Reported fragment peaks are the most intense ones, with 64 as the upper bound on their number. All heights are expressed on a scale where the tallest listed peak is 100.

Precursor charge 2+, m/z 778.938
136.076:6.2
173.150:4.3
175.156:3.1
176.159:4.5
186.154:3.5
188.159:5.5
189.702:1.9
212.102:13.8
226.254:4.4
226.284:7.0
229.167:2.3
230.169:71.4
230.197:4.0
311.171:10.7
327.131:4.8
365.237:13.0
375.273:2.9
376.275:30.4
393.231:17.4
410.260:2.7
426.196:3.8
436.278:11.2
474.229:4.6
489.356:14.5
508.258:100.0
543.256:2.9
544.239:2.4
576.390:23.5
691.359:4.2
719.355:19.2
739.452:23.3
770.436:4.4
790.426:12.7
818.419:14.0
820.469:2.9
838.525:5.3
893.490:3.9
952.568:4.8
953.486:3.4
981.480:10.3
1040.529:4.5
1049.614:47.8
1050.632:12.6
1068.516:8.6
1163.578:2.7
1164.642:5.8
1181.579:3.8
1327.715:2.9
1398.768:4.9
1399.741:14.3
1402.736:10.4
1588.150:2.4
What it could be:
- [+229.1629]-YDPNVYSIK[+229.1629] - 99%
Formula: C67[13C]8H115N13[15N]2O20
Theoretical neutral mass: 1555.8652 Da
Cleavages seen: 8 of 8
Source protein: Integrin alpha-V (ITGAV, P06756)
Neutral mass: 1555.861 Da
Residues whose order the peaks leave open: none
Assignments:
| m/z | ion |
|---|---|
| 136.076 | Imm-Y |
| 212.102 | PN internal |
| 230.169 | intact tag |
| 311.171 | PNV internal |
| 327.131 | DPN internal |
| 365.237 | a1 |
| 376.275 | y1 |
| 393.231 | b1 |
| 426.196 | DPNV internal |
| 489.356 | y2 |
| 508.258 | b2 |
| 576.390 | y3 |
| 691.359 | a4 |
| 719.355 | b4 |
| 739.452 | y4 |
| 790.426 | a5 |
| 818.419 | b5 |
| 838.525 | y5 |
| 952.568 | y6 |
| 953.486 | a6 |
| 981.480 | b6 |
| 1049.614 | y7 |
| 1068.516 | b7 |
| 1163.578 | b8-H2O |
| 1164.642 | y8 |

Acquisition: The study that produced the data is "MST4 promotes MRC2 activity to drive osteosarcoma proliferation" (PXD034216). The material is from Homo sapiens. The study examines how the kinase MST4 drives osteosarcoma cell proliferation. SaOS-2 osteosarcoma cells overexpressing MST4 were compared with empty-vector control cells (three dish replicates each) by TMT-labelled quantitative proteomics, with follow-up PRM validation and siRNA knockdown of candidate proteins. Recorded for this sample: strain: SaOS-2; material: osteosarcoma cells; tmt mix: MST4 overexpression and empty vector control, three replicates each. The digesting enzyme was trypsin. The peptide ions were fragmented by HCD; the mass spectrometer was Orbitrap Fusion.